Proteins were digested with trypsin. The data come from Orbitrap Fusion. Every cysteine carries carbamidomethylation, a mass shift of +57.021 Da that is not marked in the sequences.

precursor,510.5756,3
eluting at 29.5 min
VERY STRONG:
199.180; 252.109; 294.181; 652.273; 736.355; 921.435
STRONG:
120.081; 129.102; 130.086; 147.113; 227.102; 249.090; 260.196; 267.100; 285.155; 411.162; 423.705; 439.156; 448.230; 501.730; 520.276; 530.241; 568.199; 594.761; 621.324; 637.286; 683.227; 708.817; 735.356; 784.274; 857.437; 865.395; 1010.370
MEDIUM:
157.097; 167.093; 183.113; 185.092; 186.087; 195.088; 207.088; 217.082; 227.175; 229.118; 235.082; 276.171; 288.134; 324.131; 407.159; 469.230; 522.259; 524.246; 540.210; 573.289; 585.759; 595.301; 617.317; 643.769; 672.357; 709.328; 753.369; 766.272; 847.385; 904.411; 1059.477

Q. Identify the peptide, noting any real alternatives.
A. LIDEGHEDTPEFK
Confidence in the match: 99%

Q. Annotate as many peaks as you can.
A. 120.081 (Imm-F) | 129.102 (y1-H2O+) | 130.086 (y1-NH3+) | 147.113 (y1+) | 167.093 (GH-CO internal) | 195.088 (GH internal) | 199.180 (a2+) | 217.082 (DT internal) | 227.102 (PE internal) | 227.175 (b2+) | 229.118 (ID internal) | 276.171 (y2-H2O+) | 294.181 (y2+) | 324.131 (EGH internal) | 439.156 (DEGH internal) | 501.730 (y8++) | 520.276 (y4+) | 530.241 (y9++) | 585.759 (y10-H2O++) | 594.761 (y10++) | 621.324 (y5+) | 643.769 (y11-NH3++) | 652.273 (y11++) | 708.817 (y12++) | 736.355 (y6+) | 847.385 (y7-H2O+) | 865.395 (y7+) | 1059.477 (y9+)
Probably co-isolated: VGQVDM[Oxidation]DIK (2+, m/z 510.75): 157.097 (b2+) | 260.196 (y2+) | 285.155 (b3+) | 522.259 (y4+) | 637.286 (y5+) | 921.435 (y8+)